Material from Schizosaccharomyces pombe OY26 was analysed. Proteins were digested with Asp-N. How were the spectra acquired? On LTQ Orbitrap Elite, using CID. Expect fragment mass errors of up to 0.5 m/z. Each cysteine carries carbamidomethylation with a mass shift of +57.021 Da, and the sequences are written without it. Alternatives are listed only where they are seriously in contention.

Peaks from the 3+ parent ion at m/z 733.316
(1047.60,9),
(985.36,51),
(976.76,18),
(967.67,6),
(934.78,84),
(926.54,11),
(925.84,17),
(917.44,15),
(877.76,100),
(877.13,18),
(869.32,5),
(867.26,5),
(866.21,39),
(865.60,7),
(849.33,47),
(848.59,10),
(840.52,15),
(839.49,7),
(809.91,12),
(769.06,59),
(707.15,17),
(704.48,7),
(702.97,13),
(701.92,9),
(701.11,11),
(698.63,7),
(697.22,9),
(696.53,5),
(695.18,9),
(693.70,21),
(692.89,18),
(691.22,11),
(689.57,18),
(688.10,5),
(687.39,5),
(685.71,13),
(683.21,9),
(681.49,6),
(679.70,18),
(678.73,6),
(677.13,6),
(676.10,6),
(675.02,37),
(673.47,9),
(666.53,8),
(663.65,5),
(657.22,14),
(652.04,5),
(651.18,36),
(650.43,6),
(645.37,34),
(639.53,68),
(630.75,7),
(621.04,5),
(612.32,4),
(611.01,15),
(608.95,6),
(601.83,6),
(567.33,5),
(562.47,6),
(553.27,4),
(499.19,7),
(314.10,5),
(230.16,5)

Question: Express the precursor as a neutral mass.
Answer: The neutral mass is 2196.926 Da, from (m/z − 1.00728) × 3.

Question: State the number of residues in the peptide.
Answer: It contains 21 residues.

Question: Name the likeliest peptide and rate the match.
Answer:
  DNTNGCTSAGPHFNPEGKTHG (99%)

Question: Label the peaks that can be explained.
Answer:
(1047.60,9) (unknown),
(985.36,51) (y19^2+),
(976.76,18) (unknown),
(967.67,6) (unknown),
(934.78,84) (y18^2+),
(926.54,11) (unknown),
(925.84,17) (unknown),
(917.44,15) (unknown),
(877.76,100) (y17^2+),
(877.13,18) (unknown),
(869.32,5) (unknown),
(867.26,5) (unknown),
(866.21,39) (unknown),
(865.60,7) (unknown),
(849.33,47) (y16^2+),
(848.59,10) (unknown),
(840.52,15) (unknown),
(839.49,7) (y8),
(809.91,12) (unknown),
(769.06,59) (y15^2+),
(707.15,17) (unknown),
(704.48,7) (unknown),
(702.97,13) (unknown),
(701.92,9) (unknown),
(701.11,11) (unknown),
(698.63,7) (unknown),
(697.22,9) (unknown),
(696.53,5) (unknown),
(695.18,9) (y20^3+),
(693.70,21) (unknown),
(692.89,18) (unknown),
(691.22,11) (unknown),
(689.57,18) (unknown),
(688.10,5) (unknown),
(687.39,5) (unknown),
(685.71,13) (unknown),
(683.21,9) (unknown),
(681.49,6) (unknown),
(679.70,18) (unknown),
(678.73,6) (unknown),
(677.13,6) (unknown),
(676.10,6) (unknown),
(675.02,37) (y13^2+),
(673.47,9) (unknown),
(666.53,8) (unknown),
(663.65,5) (unknown),
(657.22,14) (unknown),
(652.04,5) (unknown),
(651.18,36) (unknown),
(650.43,6) (unknown),
(645.37,34) (unknown),
(639.53,68) (y12^2+),
(630.75,7) (unknown),
(621.04,5) (unknown),
(612.32,4) (unknown),
(611.01,15) (y11^2+),
(608.95,6) (unknown),
(601.83,6) (unknown),
(567.33,5) (unknown),
(562.47,6) (y10^2+),
(553.27,4) (unknown),
(499.19,7) (y5),
(314.10,5) (unknown),
(230.16,5) (b2)